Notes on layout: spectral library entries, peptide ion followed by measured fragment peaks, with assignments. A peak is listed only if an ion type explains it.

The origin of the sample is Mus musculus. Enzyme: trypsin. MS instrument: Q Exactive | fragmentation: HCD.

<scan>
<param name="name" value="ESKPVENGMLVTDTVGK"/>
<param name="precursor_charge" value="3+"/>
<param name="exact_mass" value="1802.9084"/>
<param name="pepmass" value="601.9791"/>
<masses>129.102 147.113 173.129 187.108 201.123 204.134 217.081 303.202 316.151 404.249 412.201 440.216 519.280 620.326 719.394 823.393 832.480 841.405 954.423 972.451 1085.539</masses>
<heights>29 18 18 19 10 19 8 7 7 9 18 17 20 100 100 24 73 31 7 19 8</heights>
<label>"y1-H2O" "y1" "internal-VT-CO" "y2-NH3" "internal-VT" "y2" "b2" "y3" "internal-VTD" "y4" "b8-H2O++" "internal-PVEN" "y5" "y6" "y7" "b8-H2O" "y8" "b8" "b9-H2O" "b9" "b10"</label>
</scan>
Certainty: 99%

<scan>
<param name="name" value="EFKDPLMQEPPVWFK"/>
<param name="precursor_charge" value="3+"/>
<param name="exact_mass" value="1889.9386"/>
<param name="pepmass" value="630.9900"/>
<masses>147.113 159.092 169.134 197.129 211.145 213.088 240.098 249.124 258.110 260.107 294.181 326.171 387.223 454.268 480.260 502.228 520.241 627.328 676.382 712.368 730.379 773.435 843.409 861.418 884.465 902.472 971.470 1013.509 1030.538</masses>
<heights>6 5 7 6 6 5 5 8 9 10 17 6 21 8 33 26 7 6 31 42 13 100 20 7 15 15 6 11 5</heights>
<label>"y1" "imm. W" "internal-PV-CO" "internal-PV" "internal-PL" "internal-DP" "internal-QE-H2O" "a2" "internal-QE" "internal-MQ" "y2" "internal-DPL" "y6++" "internal-KDPL" "y3" "b4-H2O" "b4" "internal-PPVWF" "y5" "b6-H2O" "b6" "y6" "b7-H2O" "b7" "y7-H2O" "y7" "b8-H2O" "y8-NH3" "y8"</label>
</scan>
Certainty: 99%

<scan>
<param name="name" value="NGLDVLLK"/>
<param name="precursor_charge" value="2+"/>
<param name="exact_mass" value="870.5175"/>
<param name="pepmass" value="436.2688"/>
<masses>72.081 84.081 86.097 87.056 88.040 129.103 130.087 144.077 147.113 172.072 260.197 328.187 373.282 427.261 587.378 757.479</masses>
<heights>14 11 100 24 29 13 13 7 28 15 14 10 12 3 28 7</heights>
<label>"imm. V" "imm. K-NH3" "imm. L/I" "a1" "imm. D" "y1-H2O" "y1-NH3" "a2" "y1" "b2" "y2" "internal-LDV" "y3" "parent-H2O++" "y5" "y7"</label>
</scan>
Certainty: 99%